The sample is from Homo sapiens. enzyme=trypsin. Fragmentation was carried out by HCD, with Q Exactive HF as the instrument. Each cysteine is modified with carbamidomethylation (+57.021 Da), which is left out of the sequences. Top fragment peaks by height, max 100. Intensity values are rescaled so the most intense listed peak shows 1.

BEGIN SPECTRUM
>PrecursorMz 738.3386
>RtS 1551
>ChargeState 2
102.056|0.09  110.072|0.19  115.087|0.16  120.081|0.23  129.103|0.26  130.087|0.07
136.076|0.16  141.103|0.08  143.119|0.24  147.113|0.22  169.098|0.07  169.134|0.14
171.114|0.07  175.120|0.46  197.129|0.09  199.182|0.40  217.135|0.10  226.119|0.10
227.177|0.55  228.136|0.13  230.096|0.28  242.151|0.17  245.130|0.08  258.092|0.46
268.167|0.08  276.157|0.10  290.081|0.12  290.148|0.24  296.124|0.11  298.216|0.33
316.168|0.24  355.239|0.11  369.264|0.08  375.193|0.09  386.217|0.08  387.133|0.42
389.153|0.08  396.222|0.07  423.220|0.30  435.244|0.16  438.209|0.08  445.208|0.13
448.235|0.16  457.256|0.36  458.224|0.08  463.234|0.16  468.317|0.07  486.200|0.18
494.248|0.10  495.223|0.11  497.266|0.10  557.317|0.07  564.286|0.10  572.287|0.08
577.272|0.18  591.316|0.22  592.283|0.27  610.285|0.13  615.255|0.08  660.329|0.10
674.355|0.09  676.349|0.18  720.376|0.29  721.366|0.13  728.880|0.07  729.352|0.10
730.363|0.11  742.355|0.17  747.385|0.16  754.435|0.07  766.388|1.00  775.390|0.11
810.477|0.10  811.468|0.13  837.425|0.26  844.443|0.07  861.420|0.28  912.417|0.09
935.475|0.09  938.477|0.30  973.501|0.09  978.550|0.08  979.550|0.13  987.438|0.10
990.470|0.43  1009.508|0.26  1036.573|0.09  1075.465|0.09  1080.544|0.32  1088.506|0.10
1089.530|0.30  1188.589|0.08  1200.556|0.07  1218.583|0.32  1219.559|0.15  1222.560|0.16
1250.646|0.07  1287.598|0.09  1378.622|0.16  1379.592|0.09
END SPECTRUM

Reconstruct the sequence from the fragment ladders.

Charge 2+ and m/z 738.3386 put the neutral mass of the precursor at 1474.663 Da.

y ladder from the C-terminus, baseline water + proton = 19.018:
y1 175.120: +156.102 = R
y3 448.235: +273.115 = a gap, perhaps C(+57.02) + L/I, or S + W
y4 577.272: +129.037 = E
y5 676.349: +99.077 = V
y6 747.385: +71.036 = A
y7 861.420: +114.035 = N
y8 990.470: +129.050 = E
y9 1089.530: +99.060 = V
y10 1218.583: +129.053 = E
y11 1378.622: +160.039 = C(+57.02)
Last y ion to whole peptide (MH+): 97.05 = P

Series: b; read from: N-terminus; start: a proton (1.007):
b2 258.092: +257.085 = a gap, perhaps C(+57.02) + P, or E + Q
b3 387.133: +129.041 = E
b4 486.200: +99.067 = V
b5 615.255: +129.055 = E

Combined: PCEVENAVE[273.115]R. These steps give only the mass of each gap.

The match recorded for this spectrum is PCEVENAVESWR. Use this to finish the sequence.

The gap of 273.115 is SW, calculated 273.111.
Its calculated mass is 1474.651 Da, and the precursor gives 1474.663.

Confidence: 99%
Matched peaks: b_2 258.092 | y_1 175.120 | y_8 990.470 | b_3 387.133 | y_10 1218.583 | y_9 1089.530 | y_7 861.420 | a_2 230.096 | y_4 577.272 | y_5 676.349 | b_4 486.200 | y_3 448.235 | y_6 747.385 | y_11 1378.622 | y_6-NH3 730.363 | imm. E 102.056 | internal CEV 389.153 | b_5 615.255 | y_10-H2O 1200.556